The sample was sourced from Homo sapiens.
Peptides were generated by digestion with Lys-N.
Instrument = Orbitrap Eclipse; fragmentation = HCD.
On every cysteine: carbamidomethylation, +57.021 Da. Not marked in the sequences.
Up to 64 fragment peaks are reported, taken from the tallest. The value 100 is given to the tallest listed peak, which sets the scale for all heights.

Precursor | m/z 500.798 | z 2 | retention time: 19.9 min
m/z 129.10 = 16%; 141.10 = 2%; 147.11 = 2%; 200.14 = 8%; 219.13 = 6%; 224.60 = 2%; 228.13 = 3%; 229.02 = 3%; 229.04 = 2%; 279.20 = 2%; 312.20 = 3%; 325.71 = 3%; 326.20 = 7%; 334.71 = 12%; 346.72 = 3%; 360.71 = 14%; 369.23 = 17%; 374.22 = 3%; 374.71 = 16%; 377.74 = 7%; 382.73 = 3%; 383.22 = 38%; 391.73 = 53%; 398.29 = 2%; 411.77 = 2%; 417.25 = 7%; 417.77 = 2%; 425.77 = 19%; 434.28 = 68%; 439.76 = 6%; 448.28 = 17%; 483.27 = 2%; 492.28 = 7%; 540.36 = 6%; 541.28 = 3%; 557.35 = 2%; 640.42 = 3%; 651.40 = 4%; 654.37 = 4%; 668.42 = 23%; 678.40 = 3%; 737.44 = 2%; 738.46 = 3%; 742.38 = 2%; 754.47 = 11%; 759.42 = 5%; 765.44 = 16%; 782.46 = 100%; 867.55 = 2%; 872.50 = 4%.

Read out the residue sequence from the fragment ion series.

Since the precursor at m/z 500.798 has charge 2+, its neutral mass is 999.581 Da.

Series: y; read from: C-terminus; start: water plus a proton (19.018):
y2 219.13: +200.11 = maybe L/I + S, or T + V; order not shown
y ion 759.42: +540.29 = an unresolved gap
y ion 872.50: +113.08 = L/I
Subtracting the last y ion from MH+: 128.09 = K

b ions: N-terminus first, starting mass one proton (1.007):
b ion 398.29: +397.28 = an unresolved gap
b ion 540.36: +142.07 = perhaps A + A
b ion 668.42: +128.06 = Q
b ion 782.46: +114.04 = N
From the final b ion to the full peptide (MH+, water subtracted): 200.12 = maybe L/I + S, or T + V; order not shown

Joining the ladders at b 398.29 and y 759.42: 156.11 = R

These steps get as far as KLR{142.07}QN{200.11}, leaving the gaps open. L is written for L/I.

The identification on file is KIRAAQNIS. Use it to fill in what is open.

AA accounts for the 142.07 gap (calc. 142.074).
IS accounts for the 200.11 gap (calc. 200.116).
The whole peptide comes to 999.583 Da, against 999.581 measured.

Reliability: high
Peak labels: 219.13 -> y2; 759.42 -> y7; 872.50 -> y8; 398.29 -> b3; 540.36 -> b5; 668.42 -> b6; 334.71 -> b6++; 782.46 -> b7; 391.73 -> b7++; 448.28 -> b8++; 742.38 -> y7-NH3; 651.40 -> b6-NH3; 325.71 -> b6-H2O++; 326.20 -> b6-NH3++; 765.44 -> b7-NH3; 382.73 -> b7-H2O++; 383.22 -> b7-NH3++; 439.76 -> b8-NH3++; 640.42 -> a6; 754.47 -> a7; 492.28 -> p-NH3++; 200.14 -> internal NI-CO; 228.13 -> internal NI